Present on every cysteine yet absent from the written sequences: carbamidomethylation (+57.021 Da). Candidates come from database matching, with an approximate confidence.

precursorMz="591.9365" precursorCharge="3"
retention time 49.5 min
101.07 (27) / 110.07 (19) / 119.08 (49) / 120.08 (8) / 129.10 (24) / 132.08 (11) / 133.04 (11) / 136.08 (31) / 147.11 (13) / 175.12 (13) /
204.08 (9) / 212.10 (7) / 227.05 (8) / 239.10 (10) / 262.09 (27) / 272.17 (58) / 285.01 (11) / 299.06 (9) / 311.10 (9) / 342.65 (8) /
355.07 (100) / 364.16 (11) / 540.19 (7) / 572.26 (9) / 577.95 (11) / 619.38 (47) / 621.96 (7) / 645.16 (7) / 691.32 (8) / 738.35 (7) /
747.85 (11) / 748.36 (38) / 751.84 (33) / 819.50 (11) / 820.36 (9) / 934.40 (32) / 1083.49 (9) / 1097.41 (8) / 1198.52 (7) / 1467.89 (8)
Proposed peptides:
1. TCQSLHINEVCQER (prob. 90%)
Molecular formula: C70H116N24O26S2 | Intensity explained: 29% | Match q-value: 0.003 | Protein match: von Willebrand factor (VWF, A0A1D5R0L5) | Residues: 437-450 | Species: Macaca mulatta | Precursor neutral mass: 1772.788 Da | Residues the ladder does not order: T1-C2, Q3-H6, V10-E13
Peak labels: 101.07 is immonium Q; 110.07 is immonium H; 133.04 is immonium C(cam); 175.12 is y1; 262.09 is b2; 364.16 is b6++; 691.32 is y5; 747.85 is y12-H2O++; 748.36 is y12-NH3++; 820.36 is y6; 934.40 is y7; 1083.49 is b9

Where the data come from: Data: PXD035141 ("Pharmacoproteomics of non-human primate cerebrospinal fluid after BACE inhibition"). The sample comes from Macaca mulatta. Pharmacoproteomics of rhesus macaque cerebrospinal fluid after a single oral dose of the BACE inhibitor MBI-4 or vehicle, to find in vivo BACE1 substrates. CSF was sampled before dosing and at 12 and 24 h after dosing, with three animals per dose level. The protease used was trypsin. Acquisition details: instrument Q Exactive, fragmentation HCD.